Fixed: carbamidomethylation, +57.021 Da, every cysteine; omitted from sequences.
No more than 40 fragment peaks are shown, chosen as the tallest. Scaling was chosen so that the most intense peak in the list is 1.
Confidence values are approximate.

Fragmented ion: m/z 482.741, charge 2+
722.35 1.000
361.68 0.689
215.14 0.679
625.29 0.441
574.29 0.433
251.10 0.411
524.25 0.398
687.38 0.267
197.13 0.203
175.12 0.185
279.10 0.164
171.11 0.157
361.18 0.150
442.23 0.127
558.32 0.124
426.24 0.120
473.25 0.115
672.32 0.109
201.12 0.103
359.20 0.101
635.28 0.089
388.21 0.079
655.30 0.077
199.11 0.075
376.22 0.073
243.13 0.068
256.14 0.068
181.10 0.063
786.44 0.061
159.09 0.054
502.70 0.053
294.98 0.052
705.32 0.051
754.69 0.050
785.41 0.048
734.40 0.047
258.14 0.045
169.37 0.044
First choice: EIPTYGER (0.99)
Formula: C42H65N11O15; Share of listed intensity explained: 56%; Cleavages seen: 5 of 7; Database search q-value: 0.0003; Source protein: Recombination protein RecR (recR, O67455); Residues: 29-36; Order taken from the database: E1-I2, G6-E7
Assigned peaks:
722.35 1.000 (y6)
361.68 0.689 (y6^2)
215.14 0.679 (a2)
625.29 0.441 (y5)
574.29 0.433 (?)
251.10 0.411 (?)
524.25 0.398 (y4)
687.38 0.267 (?)
197.13 0.203 (?)
175.12 0.185 (y1)
279.10 0.164 (?)
171.11 0.157 (internal PT-CO)
361.18 0.150 (y3)
442.23 0.127 (?)
558.32 0.124 (?)
426.24 0.120 (?)
473.25 0.115 (?)
672.32 0.109 (?)
201.12 0.103 (?)
359.20 0.101 (?)
635.28 0.089 (?)
388.21 0.079 (?)
655.30 0.077 (?)
199.11 0.075 (internal PT)
376.22 0.073 (?)
243.13 0.068 (b2)
256.14 0.068 (?)
181.10 0.063 (internal PT-H2O)
786.44 0.061 (?)
159.09 0.054 (?)
502.70 0.053 (?)
294.98 0.052 (?)
705.32 0.051 (y6-NH3)
754.69 0.050 (?)
785.41 0.048 (?)
734.40 0.047 (?)
258.14 0.045 (?)
169.37 0.044 (?)

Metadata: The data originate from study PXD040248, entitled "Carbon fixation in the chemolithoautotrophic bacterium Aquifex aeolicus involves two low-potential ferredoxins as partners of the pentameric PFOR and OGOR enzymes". Sample species: Aquifex aeolicus. Sample conditions: strain: VF5; material: cells; medium: SME mineral medium with H2/CO2 and thiosulfate; time: late exponential phase; extract: soluble fraction. enzyme=trypsin. Mass spectrometer Q Exactive, fragmentation HCD.